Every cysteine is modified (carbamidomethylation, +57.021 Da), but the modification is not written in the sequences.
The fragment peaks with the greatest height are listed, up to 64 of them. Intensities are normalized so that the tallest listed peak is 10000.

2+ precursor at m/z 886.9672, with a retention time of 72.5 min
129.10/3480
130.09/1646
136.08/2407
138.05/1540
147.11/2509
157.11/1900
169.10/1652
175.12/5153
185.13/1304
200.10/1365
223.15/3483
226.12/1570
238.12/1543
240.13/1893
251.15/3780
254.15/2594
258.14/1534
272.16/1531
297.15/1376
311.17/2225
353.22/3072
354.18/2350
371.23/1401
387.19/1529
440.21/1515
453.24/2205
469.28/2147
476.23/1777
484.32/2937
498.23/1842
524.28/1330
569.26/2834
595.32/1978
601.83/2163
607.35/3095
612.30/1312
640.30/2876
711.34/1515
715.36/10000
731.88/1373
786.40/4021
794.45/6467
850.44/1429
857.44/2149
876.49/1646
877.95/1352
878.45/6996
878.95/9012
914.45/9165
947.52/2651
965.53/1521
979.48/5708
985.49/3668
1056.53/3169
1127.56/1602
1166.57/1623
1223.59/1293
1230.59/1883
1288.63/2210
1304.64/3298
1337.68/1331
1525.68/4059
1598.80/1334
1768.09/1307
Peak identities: 175.12 [y1 +R], 607.35 [y5], 850.44 [y7 +NE], 979.48 [y8 +E], 1304.64 [y11 +PLD], 469.28 [b4], 794.45 [b7 +PLD], 1166.57 [b10 +ENE], 1223.59 [b11 +G], 612.30 [b11^2], 1598.80 [b14 +IYV], 157.11 [y1-H2O], 453.24 [b8-H2O^2], 877.95 [p-H2O^2], 878.45 [p-NH3^2], 136.08 [imm. Y], 878.95 [p-NH3^2+i]
Candidate peptides:
1) RQAIPLDENEGIYVR (prob. 0.90)
Mods: none | Monoisotopic mass: 1771.9217 Da | Bonds covered: 6 of 14 | Species: Sparus aurata | Neutral mass: 1771.920 Da | Order not fixed by the main ion series: R1-I4, P5-D7, N9-E10, I12-V14

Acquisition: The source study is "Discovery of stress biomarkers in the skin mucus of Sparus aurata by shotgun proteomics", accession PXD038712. The sample was sourced from Sparus aurata. Sample details: material: skin mucus; treatment: hypoxia. For digestion, trypsin was used. Tandem mass spectra were obtained on Q Exactive.